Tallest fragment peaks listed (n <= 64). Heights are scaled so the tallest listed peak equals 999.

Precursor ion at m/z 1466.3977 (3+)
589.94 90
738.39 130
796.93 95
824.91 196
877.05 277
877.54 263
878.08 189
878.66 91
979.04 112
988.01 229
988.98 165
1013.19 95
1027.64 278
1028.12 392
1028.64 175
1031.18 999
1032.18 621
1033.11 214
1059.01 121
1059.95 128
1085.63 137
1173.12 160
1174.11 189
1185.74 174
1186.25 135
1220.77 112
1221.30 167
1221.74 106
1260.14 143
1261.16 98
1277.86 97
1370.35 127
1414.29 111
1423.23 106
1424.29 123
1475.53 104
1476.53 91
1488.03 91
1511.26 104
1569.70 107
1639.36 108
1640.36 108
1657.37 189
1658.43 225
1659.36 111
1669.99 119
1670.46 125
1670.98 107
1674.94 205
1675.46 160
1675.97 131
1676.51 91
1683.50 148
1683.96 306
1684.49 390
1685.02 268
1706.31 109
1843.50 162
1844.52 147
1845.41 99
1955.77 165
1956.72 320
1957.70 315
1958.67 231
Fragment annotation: 589.94 = y3 +TLK(tmt), 1031.18 = y7, 1475.53 = y9 +SK(tmt), 738.39 = y9²⁺, 1955.77 = y13, 1028.12 = y14²⁺ +V, 1220.77 = y18²⁺, 1370.35 = y20²⁺ +WL, 1488.03 = y22²⁺ +SF, 1669.99 = y25²⁺ +NSY, 824.91 = b5, 988.01 = b6 +Y, 1059.01 = b7 +A, 1173.12 = b8 +N, 1260.14 = b9 +S, 1423.23 = b10 +Y, 1657.37 = b12 +SF, 1843.50 = b13 +W, 1956.72 = b14 +L, 1683.96 = b25²⁺, 1013.19 = y7-H2O, 1639.36 = b12-H2O, 1277.86 = y19²⁺ or y29-H2O³⁺, 988.98 = b6 iso1, 1032.18 = y7 iso1, 1261.16 = b9 iso1, 1476.53 = y9 iso1, 1640.36 = b12-H2O iso1, 1658.43 = b12 iso1, 1844.52 = b13 iso1, 1957.70 = b14 iso1
Shortlist: {"(tmt)-GTC(cam)NYYANSYSFWLATVDVSDMFSK(tmt)PQSETLK(tmt)": 0.99}
Calculated mass: 4396.1640 Da; Error: +1.6 ppm; Bond coverage: 14 of 31; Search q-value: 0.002; Source protein: Collagen alpha-5(IV) chain (COL4A5, P29400); Species: Homo sapiens; Measured neutral mass: 4396.171 Da; Stretches of unproven order: G1-Y5, S11-F12, A15-D18, S20-F23, S24-K25, P26-E29, T30-K32

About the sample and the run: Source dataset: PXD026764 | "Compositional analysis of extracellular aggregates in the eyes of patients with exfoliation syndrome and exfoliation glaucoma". In terms of species, the sample is from Homo sapiens. Capsules decellularized, lysed in SDS, S-trap trypsin digestion, TMT 11-plex labeling, pH 9 reversed-phase step elution by ACN percentage, then low-pH C18 nanoLC on Orbitrap Fusion with MS3 reporter detection. Cleavage enzyme: trypsin. Instrument: Orbitrap Fusion (fragmentation by CID). MS2 resolution: low (0.5 m/z tolerance).